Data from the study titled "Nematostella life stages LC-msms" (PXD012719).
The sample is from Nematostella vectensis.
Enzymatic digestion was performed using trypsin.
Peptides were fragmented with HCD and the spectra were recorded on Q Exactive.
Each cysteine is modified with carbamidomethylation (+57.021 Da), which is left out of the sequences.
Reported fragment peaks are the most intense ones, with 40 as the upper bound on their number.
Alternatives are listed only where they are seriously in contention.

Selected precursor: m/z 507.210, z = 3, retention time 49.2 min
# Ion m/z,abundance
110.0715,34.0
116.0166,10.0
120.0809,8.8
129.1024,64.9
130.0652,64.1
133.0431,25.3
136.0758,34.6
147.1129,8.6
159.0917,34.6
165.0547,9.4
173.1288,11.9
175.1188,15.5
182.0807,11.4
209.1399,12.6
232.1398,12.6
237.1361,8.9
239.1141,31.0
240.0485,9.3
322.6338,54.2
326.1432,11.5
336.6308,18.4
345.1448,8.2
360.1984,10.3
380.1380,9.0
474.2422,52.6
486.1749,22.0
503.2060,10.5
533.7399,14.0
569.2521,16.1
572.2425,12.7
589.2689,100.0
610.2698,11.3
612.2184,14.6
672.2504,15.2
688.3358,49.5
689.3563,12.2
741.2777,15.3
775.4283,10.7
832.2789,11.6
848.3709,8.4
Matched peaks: 175.12 y1 +R, 232.14 y2 +G, 360.20 y3 +Q, 474.24 y4 +N, 589.27 y5 +D, 688.34 y6 +V, 848.37 y7 +C, 239.11 b2 +TH, 326.14 b3 +S, 486.17 b4 +C, 672.25 b5 +W, 336.63 b5(2+), 832.28 b6 +C, 572.24 y5-NH3, 110.07 imm. H, 133.04 imm. C(cam), 159.09 imm. W
Match: THSCWCVDNQGR
Conf.: 99%
Modified residues: only the fixed ones | Chemical formula: C60H90N22O21S2 | Monoisotopic mass: 1518.6092 Da | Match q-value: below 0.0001